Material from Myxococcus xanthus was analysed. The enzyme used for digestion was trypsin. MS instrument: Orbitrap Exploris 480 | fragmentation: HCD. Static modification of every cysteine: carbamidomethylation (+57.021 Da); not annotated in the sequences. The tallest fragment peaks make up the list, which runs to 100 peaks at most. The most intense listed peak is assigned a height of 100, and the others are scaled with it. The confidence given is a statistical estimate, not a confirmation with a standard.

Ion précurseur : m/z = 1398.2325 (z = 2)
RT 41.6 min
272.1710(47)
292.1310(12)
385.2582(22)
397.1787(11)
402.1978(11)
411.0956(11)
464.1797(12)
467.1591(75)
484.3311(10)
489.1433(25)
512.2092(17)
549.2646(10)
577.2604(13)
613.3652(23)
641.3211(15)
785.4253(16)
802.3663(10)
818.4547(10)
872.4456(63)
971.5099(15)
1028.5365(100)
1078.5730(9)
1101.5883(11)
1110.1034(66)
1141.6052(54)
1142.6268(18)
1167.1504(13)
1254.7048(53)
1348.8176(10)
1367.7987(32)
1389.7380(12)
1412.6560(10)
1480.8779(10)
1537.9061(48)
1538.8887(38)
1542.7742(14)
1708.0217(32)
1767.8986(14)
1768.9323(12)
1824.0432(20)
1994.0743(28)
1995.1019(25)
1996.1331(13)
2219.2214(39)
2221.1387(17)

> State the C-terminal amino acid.
Arginine (R)

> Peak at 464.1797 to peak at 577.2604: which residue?
The interval measures 113.0807 and matches leucine or isoleucine (L/I), residue mass 113.0841.

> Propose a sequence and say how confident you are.
YQGDLPQGNDGLGLLLLGVSGDEVLPR, near certain

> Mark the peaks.
y2 at 272.1710, y3 at 385.2582, y4 at 484.3311, y5 at 613.3652, y7 at 785.4253, y8 at 872.4456, y9 at 971.5099, y10 at 1028.5365, y11 at 1141.6052, y12 at 1254.7048, y13 at 1367.7987, y14 at 1480.8779, y15 at 1537.9061, y17 at 1708.0217, y20 at 1994.0743, y22 at 2219.2214, y22 2+ at 1110.1034, b2 at 292.1310, b4 at 464.1797, b5 at 577.2604, b7 at 802.3663, b17 at 1767.8986, y22-NH3 2+ at 1101.5883, a5 at 549.2646, precursor-NH3 2+ at 1389.7380, PQGND internal at 512.2092

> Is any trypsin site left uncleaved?
The peptide contains none.

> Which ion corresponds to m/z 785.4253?
You are looking at y7 at m/z 785.4253, which corresponds to the last 7 residues (GDEVLPR), charge 1+.

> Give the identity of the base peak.
Ion: y10. m/z: 1028.5365. Corresponds to the last 10 residues (GVSGDEVLPR), charge 1+.

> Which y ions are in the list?
y2, y3, y4, y5, y7, y8, y9, y10, y11, y12, y13, y14, y15, y17, y20 and y22.